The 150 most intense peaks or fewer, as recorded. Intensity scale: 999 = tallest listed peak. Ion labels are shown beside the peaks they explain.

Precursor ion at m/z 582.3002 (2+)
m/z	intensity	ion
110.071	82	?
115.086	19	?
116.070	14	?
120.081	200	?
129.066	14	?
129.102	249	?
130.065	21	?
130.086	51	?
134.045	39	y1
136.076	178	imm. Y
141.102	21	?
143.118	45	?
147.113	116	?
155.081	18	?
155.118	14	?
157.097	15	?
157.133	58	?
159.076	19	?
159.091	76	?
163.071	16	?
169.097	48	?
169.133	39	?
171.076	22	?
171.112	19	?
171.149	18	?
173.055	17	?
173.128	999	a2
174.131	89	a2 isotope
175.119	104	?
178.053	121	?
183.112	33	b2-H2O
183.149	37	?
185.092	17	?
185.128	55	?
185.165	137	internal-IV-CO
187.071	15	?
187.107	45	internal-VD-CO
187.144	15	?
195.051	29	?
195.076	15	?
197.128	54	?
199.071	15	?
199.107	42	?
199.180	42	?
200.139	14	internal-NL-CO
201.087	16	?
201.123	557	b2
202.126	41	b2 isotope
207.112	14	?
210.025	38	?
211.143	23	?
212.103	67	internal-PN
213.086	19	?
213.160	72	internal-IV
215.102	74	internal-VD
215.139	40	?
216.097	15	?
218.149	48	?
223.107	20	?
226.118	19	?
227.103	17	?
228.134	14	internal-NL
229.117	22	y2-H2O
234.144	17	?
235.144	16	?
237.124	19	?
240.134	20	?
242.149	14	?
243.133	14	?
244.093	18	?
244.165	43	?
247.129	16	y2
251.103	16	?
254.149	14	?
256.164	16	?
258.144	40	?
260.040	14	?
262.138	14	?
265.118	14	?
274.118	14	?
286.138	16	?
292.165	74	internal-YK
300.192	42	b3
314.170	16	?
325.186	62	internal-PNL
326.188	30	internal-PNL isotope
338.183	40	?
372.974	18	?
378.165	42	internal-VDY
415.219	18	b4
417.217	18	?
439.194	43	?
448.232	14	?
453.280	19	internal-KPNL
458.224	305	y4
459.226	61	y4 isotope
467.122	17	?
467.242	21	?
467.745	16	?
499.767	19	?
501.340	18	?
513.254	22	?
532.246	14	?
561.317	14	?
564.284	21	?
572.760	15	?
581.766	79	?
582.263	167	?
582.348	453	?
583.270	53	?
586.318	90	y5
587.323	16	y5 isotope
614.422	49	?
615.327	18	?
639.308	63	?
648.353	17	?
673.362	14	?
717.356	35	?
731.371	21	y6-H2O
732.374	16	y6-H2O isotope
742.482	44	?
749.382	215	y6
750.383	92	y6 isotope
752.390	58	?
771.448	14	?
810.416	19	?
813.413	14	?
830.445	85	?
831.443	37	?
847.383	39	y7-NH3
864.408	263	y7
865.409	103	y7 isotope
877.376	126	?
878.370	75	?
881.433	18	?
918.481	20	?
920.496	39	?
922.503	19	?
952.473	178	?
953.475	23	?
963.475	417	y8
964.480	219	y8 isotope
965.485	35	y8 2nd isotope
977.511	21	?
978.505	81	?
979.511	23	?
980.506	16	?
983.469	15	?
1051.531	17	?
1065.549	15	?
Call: SIVDYKPNLD, probability 99%
Modifications: none; Elemental formula: C52H82N12O18; Precursor error: -1.0 ppm; Matched intensity: 50%; Bond coverage: 7 of 9; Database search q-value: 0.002; Protein: Alpha-actinin-4 (ACTN4, O43707); Position in protein: 696-705; Organism: Homo sapiens; Precursor neutral mass: 1162.586 Da; Order taken from the database: S1-I2, P7-N8

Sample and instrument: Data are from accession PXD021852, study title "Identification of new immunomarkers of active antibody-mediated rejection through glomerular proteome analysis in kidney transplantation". This sample is of Homo sapiens origin. Sample conditions: material: laser-microdissected glomeruli from FFPE kidney allograft biopsy. The proteins had been digested by trypsin. The experiment used Orbitrap Fusion Lumos as its mass spectrometer.